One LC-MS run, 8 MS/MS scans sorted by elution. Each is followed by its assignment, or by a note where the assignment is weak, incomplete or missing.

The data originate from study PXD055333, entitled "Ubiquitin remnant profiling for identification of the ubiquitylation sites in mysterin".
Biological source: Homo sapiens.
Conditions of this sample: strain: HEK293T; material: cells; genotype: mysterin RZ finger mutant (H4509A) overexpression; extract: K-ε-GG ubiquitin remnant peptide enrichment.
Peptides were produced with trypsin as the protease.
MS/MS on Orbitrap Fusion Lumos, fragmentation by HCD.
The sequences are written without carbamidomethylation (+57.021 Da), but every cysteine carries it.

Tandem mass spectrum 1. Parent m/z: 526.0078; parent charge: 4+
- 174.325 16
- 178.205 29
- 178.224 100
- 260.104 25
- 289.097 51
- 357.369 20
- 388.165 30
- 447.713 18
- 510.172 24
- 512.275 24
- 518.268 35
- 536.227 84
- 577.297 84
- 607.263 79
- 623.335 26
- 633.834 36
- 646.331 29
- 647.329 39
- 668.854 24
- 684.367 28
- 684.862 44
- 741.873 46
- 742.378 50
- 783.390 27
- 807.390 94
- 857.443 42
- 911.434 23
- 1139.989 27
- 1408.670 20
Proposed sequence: VCGAVMDTLK(gg)QHGAGAGGTR isolated at M+1
P(correct): 99%
Peak assignments:
260.104  b2
289.097  int CGA
388.165  b4
447.713  y10-NH3^2
518.268  y6
577.297  y11^2
633.834  y12^2
646.331  y8
647.329  y8 iso1
684.367  y13^2
684.862  y13^2 iso1
741.873  y14^2
742.378  y14^2 iso1
783.390  y9
807.390  y15^2
911.434  y10

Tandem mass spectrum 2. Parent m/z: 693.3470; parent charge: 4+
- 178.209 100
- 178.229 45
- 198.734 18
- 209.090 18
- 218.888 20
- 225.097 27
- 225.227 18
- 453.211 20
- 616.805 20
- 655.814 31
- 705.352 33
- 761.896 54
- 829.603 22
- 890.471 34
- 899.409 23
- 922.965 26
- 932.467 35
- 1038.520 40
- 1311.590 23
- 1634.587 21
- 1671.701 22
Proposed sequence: SHDLK(gg)PN(deam)GGNILVTEENKEEYIR
P(correct): 85%
Could also be: something else (prob. 15%)
Peak assignments:
225.097  b2
453.211  b4
655.814  y10^2
705.352  y11^2
761.896  y12^2
932.467  y16^2
1038.520  y18^2

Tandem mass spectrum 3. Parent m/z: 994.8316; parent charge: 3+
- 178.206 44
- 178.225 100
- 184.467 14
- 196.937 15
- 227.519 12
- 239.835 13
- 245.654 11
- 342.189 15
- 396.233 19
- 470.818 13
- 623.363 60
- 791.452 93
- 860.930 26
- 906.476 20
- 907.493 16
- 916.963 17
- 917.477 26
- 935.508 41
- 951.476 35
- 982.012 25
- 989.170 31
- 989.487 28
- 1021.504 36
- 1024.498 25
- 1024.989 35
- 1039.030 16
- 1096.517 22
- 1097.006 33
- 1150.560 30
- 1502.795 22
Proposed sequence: none found

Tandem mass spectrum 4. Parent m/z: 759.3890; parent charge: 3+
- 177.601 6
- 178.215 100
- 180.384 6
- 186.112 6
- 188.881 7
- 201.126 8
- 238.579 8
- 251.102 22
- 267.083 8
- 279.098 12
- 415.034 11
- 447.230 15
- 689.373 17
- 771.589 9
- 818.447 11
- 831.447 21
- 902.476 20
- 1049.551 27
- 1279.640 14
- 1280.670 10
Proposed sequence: DYYSLIK(gg)MVFAAAK(gg)ASNR
P(correct): 35%
Could also be: something else (prob. 65%)
Peak assignments:
201.126  int SL
251.102  a2
279.098  b2
447.230  y4
689.373  y5
831.447  y7
902.476  y8
1049.551  y9
1279.640  y11

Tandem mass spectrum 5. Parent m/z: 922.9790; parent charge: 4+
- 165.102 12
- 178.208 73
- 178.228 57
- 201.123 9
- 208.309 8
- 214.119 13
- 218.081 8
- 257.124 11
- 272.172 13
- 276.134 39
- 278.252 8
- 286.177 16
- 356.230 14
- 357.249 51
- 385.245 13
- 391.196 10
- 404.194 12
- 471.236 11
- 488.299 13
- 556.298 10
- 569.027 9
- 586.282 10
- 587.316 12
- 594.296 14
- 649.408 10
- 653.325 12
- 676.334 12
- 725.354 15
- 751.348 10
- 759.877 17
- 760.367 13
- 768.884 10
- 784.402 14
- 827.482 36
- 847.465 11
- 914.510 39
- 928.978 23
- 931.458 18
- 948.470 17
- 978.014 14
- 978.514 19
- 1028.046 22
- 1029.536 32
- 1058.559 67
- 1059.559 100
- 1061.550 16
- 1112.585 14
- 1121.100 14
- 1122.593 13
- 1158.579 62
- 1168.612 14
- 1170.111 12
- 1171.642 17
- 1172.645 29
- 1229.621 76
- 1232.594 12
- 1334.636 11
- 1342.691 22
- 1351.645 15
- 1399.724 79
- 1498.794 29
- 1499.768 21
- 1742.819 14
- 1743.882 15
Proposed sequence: FQQGK(gg)DLQQYVSVVVLDEVGLAEDSPK(gg)MPLK
P(correct): 90%
Peak assignments:
257.124  int QQ
276.134  b2
286.177  int VSV
357.249  y3
385.245  int VSVV
391.196  int QYV
404.194  b3
471.236  int PK(gg)M
488.299  y4
594.296  b9^2
725.354  b11^2
759.877  b12-H2O^2
760.367  b12-NH3^2
768.884  b12^2
827.482  y6
914.510  y7
931.458  b7
978.014  y17^2
978.514  y17^2 iso1
1029.536  y8
1158.579  y9
1170.111  y21^2
1229.621  y10
1342.691  y11
1399.724  y12
1498.794  y13

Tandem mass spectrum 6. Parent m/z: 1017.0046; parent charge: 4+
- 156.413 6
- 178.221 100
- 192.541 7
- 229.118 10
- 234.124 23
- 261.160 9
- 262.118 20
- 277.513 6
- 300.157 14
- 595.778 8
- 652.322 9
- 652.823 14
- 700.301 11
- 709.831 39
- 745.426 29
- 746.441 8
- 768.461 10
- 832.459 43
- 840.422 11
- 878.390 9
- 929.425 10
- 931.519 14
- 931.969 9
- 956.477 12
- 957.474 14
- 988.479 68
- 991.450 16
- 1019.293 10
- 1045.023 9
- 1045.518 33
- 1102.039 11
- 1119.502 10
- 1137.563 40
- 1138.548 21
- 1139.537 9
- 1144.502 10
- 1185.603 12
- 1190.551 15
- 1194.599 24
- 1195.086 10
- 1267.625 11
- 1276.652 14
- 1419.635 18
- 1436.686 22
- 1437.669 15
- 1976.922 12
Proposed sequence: NFSGK(gg)DDIQALDIFLANLPEAK(gg)CSEEVSPM(ox)QLIK
P(correct): 25%
Could also be: something else (prob. 75%)
Peak assignments:
229.118  int DI
234.124  a2
261.160  int IF
262.118  b2
300.157  int ALD
595.778  b10^2
652.322  b11^2
652.823  b11^2 iso1
709.831  b12^2
745.426  y6
768.461  y7-CH4SO
832.459  y7
931.519  y8
931.969  b16^2
956.477  y16-CH4SO^2
988.479  y16^2
991.450  b8
1045.023  y17^2
1045.518  b18^2
1102.039  y18^2
1119.502  b9
1137.563  y19^2
1185.603  b21-NH3^2
1190.551  b10
1267.625  y21^2
1276.652  y11
1419.635  y12-NH3
1436.686  y12

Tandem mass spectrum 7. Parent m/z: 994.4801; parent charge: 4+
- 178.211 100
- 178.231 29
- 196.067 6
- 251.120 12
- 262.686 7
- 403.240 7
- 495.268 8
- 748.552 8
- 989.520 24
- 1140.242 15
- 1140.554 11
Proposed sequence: LYQVISTPSDIFMVMEYVSGGELFDYICK(gg)N(deam)GRK
P(correct): 40%
Could also be: LYQ(deam)VISTPSDIFMVMEYVSGGELFDYICK(gg)NGRK (prob. 15%); something else (prob. 45%)
Peak assignments for the first candidate:
989.520  b9

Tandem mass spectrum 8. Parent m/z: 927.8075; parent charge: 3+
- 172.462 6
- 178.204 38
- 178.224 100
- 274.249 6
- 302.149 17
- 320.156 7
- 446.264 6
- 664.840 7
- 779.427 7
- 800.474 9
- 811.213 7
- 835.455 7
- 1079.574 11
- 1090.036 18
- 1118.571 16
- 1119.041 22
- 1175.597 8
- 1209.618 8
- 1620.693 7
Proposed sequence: FTAIIGPN(deam)GSGK(gg)SNLMDAISFVLGEK
P(correct): 70%
Could also be: FTAIIGPNGSGK(gg)SN(deam)LMDAISFVLGEK (prob. 10%); something else (prob. 20%)
Peak assignments for the first candidate:
302.149  b3-H2O
320.156  b3
446.264  y4
664.840  b13-NH3^2
779.427  y7
1090.036  y20^2
1118.571  y21^2
1119.041  b21^2
1209.618  y11